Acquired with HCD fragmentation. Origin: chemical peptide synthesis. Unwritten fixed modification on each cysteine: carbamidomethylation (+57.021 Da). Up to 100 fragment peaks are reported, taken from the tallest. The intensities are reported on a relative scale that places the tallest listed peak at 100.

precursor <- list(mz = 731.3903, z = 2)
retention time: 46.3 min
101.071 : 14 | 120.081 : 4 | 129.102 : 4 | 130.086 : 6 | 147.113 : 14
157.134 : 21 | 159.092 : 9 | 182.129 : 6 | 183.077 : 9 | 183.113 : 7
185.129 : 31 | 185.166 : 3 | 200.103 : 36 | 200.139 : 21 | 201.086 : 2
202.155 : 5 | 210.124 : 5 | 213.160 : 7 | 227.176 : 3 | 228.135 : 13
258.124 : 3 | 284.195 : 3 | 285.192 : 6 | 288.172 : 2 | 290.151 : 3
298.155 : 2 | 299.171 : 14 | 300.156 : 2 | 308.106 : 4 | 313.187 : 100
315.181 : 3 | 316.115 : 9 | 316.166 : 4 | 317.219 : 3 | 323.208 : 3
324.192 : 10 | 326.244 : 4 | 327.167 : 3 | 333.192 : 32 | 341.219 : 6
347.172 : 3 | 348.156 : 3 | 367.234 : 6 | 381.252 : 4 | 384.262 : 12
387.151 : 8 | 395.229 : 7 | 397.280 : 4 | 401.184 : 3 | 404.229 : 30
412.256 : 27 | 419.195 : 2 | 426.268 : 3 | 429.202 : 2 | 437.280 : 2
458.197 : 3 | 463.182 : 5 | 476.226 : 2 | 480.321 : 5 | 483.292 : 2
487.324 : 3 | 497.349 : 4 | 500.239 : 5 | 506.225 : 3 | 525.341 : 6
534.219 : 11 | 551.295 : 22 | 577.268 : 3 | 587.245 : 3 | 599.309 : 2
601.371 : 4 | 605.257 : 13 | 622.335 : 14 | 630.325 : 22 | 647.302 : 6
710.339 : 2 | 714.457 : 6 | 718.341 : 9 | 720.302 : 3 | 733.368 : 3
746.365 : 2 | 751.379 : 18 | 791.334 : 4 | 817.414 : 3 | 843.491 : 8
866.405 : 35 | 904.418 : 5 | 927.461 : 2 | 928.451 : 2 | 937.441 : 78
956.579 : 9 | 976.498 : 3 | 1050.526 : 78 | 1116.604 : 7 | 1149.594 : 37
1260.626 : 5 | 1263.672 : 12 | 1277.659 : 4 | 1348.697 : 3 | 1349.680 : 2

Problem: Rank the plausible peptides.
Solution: LAQVLADEAFAWK (confidence 99%)

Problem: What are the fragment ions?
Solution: b3 at 313.187, y9 at 1050.526, y8 at 937.441, y10 at 1149.594, int AQ at 200.103, y7 at 866.405, y2 at 333.192, b2 at 185.129, y3 at 404.229, b4 at 412.256, y11-18^2+ at 630.325, y4 at 551.295, a2 at 157.134, int QV-28 at 200.139, y6 at 751.379, y1 at 147.113, y5 at 622.335, int AQV at 299.171, imm(Q) at 101.071, int QV at 228.135, a4 at 384.262, int ADE at 316.115, int EA-18 at 183.077, imm(W) at 159.092, int ADEA at 387.151, b4-17 at 395.229, int VL at 213.160, y1-17 at 130.086, int QVL at 341.219, b5 at 525.341, a3 at 285.192, y11-17 at 1260.626, int DEAF at 463.182, imm(F) at 120.081, y11 at 1277.659, a5 at 497.349, y2-17 at 316.166, y1-18 at 129.102, int VLA at 284.195, y12 at 1348.697, int AW at 258.124, y2-18 at 315.181, int VL-28 at 185.166, int AFA at 290.151, y6-18 at 733.368, int EAF at 348.156, int AFAW at 476.226, int EAFA at 419.195, int LAD at 300.156, int EA at 201.086

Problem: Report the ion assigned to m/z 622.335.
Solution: m/z 622.335 corresponds to y5, i.e. the last 5 residues (AFAWK), charge 1+.

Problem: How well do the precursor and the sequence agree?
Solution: With a calculated m/z of 731.3905, the error comes to -0.2 ppm.

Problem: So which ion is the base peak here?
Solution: What appears at m/z 313.187 is b3, namely the first 3 residues (LAQ), charge 1+.

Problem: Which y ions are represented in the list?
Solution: y1, y2, y3, y4, y5, y6, y7, y8, y9, y10, y11 and y12.